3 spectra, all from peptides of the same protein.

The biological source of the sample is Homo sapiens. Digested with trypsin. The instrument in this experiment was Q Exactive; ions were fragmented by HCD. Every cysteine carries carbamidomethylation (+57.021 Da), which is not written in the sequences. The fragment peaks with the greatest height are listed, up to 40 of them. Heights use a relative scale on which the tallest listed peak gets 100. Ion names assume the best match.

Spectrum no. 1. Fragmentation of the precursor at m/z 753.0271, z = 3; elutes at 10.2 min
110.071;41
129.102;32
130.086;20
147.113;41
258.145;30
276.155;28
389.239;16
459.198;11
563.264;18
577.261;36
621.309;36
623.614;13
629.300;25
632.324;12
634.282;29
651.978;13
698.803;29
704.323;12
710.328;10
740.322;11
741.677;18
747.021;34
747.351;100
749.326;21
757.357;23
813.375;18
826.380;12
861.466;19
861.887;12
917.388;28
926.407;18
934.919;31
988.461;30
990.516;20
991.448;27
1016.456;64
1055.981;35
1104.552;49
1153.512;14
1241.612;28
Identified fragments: imm. H = 110.07, y1-H2O = 129.10, y1-NH3 = 130.09, y1 = 147.11, y2-H2O = 258.15, y2 = 276.16, y3 = 389.24, b7++ = 459.20, b9++ = 577.26, y10++ = 621.31, b5 = 629.30, y5 = 632.32, b10++ = 634.28, b11++ = 698.80, precursor-H2O+++ = 747.02, precursor-NH3+++ = 747.35, b12++ = 749.33, b6 = 757.36, b13++ = 813.38, y7 = 861.47, b14-NH3++ = 861.89, b7 = 917.39, b15-NH3++ = 926.41, b15++ = 934.92, a8 = 988.46, y8 = 990.52, b8 = 1016.46, b17++ = 1055.98, y9 = 1104.55, b9 = 1153.51, y10 = 1241.61
Likeliest peptide: NRTQEQCVHNETKNELEK [near certain, 99%]

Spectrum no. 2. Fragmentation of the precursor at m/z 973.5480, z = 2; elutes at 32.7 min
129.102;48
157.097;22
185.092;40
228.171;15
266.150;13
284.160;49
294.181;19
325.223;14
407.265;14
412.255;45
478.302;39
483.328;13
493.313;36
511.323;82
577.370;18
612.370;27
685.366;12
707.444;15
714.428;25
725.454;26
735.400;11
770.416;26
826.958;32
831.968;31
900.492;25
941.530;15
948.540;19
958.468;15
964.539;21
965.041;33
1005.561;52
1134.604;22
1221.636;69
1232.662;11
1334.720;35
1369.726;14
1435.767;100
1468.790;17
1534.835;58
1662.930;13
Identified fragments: y1-H2O = 129.10, a2 = 157.10, b2 = 185.09, internal VK = 228.17, b3-H2O = 266.15, b3 = 284.16, y2 = 294.18, internal PVK = 325.22, y3 = 407.27, b4 = 412.26, y4 = 478.30, a5 = 483.33, b5-H2O = 493.31, b5 = 511.32, y5 = 577.37, b6 = 612.37, b13++ = 685.37, b7-H2O = 707.44, y6 = 714.43, b7 = 725.45, b15++ = 770.42, b16++ = 826.96, y15++ = 831.97, b17++ = 900.49, b9 = 941.53, y8 = 948.54, precursor-H2O++ = 964.54, precursor-NH3++ = 965.04, y9 = 1005.56, y10 = 1134.60, y11 = 1221.64, b12 = 1232.66, y12 = 1334.72, b13 = 1369.73, y13 = 1435.77, b14 = 1468.79, y14 = 1534.84, y15 = 1662.93
Likeliest peptide: SPVKVTLSEGPHHVALFK [near certain, 99%]

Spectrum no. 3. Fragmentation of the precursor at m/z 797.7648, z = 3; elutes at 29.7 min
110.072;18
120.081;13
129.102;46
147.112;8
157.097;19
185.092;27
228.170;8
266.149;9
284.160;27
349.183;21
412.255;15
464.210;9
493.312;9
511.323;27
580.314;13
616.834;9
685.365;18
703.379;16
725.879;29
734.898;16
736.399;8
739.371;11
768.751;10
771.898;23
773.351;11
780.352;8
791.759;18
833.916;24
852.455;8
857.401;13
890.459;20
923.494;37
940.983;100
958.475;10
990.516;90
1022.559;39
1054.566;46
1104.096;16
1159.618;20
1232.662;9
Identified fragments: imm. H = 110.07, imm. F = 120.08, a2 = 157.10, b2 = 185.09, internal VK = 228.17, b3-H2O = 266.15, b3 = 284.16, y3 = 349.18, b4 = 412.26, y4 = 464.21, b5-H2O = 493.31, b5 = 511.32, y10++ = 580.31, b12++ = 616.83, b13++ = 685.37, y19+++ = 703.38, y13++ = 725.88, b14++ = 734.90, y20+++ = 736.40, y6 = 739.37, y21+++ = 768.75, precursor-H2O+++ = 791.76, y15++ = 833.92, y7 = 852.46, y16++ = 890.46, y8 = 923.49, y17++ = 940.98, y18++ = 990.52, y9 = 1022.56, y19++ = 1054.57, y20++ = 1104.10, y10 = 1159.62, b12 = 1232.66
Likeliest peptide: SPVKVTLSEGPHHVALFKDSSR [near certain, 99%]

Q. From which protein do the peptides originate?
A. Dynamin-like GTPase OPA1, mitochondrial (OPA1, O60313).

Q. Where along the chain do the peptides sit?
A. SPVKVTLSEGPHHVALFK (325-342), SPVKVTLSEGPHHVALFKDSSR (325-346), NRTQEQCVHNETKNELEK (780-797).

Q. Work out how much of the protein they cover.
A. Coverage = 40/960 residues = 4%.